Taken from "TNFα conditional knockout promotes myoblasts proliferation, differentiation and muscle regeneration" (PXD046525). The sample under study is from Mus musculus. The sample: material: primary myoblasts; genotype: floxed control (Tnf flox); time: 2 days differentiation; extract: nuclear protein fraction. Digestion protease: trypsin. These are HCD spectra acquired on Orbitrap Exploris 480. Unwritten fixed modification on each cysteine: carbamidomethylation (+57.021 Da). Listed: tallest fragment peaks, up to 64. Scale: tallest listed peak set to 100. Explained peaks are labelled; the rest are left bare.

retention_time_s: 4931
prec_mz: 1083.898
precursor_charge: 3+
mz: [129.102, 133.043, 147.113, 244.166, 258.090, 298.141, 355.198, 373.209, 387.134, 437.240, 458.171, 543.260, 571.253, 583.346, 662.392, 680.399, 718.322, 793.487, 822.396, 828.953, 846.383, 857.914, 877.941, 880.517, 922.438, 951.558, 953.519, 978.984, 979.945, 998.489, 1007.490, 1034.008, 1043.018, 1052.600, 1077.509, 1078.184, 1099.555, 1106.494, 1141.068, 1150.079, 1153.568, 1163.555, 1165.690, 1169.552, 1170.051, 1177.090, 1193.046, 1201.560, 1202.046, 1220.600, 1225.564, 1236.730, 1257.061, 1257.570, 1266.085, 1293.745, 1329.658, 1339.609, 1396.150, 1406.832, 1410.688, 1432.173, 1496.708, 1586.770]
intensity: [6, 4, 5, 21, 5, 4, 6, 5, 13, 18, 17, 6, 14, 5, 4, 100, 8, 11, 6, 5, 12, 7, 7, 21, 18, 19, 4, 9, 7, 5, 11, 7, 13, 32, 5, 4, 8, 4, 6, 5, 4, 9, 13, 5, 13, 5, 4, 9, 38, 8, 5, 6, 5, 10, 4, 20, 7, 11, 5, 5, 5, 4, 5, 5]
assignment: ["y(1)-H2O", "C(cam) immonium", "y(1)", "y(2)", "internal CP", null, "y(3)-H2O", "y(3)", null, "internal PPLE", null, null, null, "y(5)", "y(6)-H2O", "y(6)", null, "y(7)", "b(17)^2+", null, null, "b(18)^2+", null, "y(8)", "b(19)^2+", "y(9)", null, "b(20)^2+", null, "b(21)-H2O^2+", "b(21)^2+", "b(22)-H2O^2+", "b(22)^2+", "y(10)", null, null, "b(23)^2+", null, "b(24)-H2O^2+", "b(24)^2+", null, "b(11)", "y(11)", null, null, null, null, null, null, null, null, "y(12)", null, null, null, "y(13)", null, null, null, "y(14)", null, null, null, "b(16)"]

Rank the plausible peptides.
SSVCPPHPLTSPPSAAGAELGALTASIPPLEPK, probability 99%

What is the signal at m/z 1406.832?
You are looking at y(14) at m/z 1406.832, which corresponds to the last 14 residues (LGALTASIPPLEPK), charge 1+.

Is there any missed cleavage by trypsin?
Zero.

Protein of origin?
Nascent polypeptide-associated complex subunit alpha, muscle-specific form (Naca, P70670), residues 146 to 178.

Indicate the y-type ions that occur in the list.
y1, y2, y3, y5, y6, y7, y8, y9, y10, y11, y12, y13 and y14.